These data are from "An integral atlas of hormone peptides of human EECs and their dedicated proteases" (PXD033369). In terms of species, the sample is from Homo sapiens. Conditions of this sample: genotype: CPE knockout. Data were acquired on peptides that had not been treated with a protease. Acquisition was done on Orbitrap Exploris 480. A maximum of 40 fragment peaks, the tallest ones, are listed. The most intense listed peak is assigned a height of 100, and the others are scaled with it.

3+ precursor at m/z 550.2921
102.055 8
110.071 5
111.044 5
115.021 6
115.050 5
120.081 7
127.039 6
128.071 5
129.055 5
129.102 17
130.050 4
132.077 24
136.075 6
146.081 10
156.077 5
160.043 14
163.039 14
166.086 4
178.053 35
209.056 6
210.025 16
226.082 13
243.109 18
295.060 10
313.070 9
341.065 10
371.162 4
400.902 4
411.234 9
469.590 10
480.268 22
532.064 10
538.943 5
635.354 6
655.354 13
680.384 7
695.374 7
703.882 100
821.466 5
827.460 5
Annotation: y12++ at 703.882 | y4 at 480.268 | b2 at 243.109 | b2-NH3 at 226.082 | y11++ at 655.354 | y12+++ at 469.590 | immonium E at 102.055 | y6 at 680.384 | y12-NH3++ at 695.374 | immonium F at 120.081 | y7 at 827.460 | immonium H at 110.071 | y1 at 156.077
Peptide call: NQPPQKEFSIPRAH, 0.90
Modifications: none; Molecular formula: C73H113N23O21; Monoisotopic mass: 1647.8481 Da; Precursor mass error: +3.8 ppm; Explained intensity: 46%; Bonds covered: 6 of 13; Source protein: Retinoic acid-induced protein 3 (GPRC5A, Q8NFJ5); Taxon: Homo sapiens; Precursor neutral mass: 1647.854 Da